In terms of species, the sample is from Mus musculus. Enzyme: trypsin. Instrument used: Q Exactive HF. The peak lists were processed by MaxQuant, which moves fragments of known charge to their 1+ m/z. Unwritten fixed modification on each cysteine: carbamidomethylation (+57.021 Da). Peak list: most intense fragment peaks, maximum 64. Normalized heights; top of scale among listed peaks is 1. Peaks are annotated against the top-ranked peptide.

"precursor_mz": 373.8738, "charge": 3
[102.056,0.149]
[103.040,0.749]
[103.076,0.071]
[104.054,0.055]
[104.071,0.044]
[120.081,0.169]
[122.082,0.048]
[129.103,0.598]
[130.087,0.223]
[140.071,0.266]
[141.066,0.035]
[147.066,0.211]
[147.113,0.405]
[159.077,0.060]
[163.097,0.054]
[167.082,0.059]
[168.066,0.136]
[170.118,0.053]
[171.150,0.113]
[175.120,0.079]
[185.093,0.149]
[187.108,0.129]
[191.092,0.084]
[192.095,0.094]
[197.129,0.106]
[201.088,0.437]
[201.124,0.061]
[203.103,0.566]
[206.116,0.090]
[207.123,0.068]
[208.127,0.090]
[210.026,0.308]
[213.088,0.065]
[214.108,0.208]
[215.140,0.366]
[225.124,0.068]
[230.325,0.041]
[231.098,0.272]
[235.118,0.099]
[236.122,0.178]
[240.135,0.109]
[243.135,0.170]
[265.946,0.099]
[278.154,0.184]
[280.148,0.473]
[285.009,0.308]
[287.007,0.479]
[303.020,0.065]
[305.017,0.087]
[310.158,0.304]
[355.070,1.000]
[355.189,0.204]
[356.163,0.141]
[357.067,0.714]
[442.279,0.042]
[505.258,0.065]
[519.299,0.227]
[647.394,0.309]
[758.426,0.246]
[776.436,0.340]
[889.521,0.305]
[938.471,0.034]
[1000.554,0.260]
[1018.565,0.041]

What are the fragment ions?
147.11	y1+ +K
278.15	y2+ +M
519.30	y4+ +LQ
647.39	y5+ +K
776.44	y6+ +E
889.52	y7+ +I
1018.57	y8+ +E
231.10	b2+ +TE
129.10	y1-H2O+
130.09	y1-NH3+
758.43	y6-H2O+
1000.55	y8-H2O+
213.09	b2-H2O+
203.10	a2+
102.06	Imm-E
104.05	Imm-M

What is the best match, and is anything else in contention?
1. TEIEKLQMK	confident

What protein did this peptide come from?
Proteasome subunit alpha type-3 (Psma3, O70435), residues 175 to 183.

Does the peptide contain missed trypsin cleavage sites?
1 (after K5).

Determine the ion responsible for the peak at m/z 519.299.
Peak at m/z 519.299, assigned y4+: the last 4 residues (LQMK), charge 1+.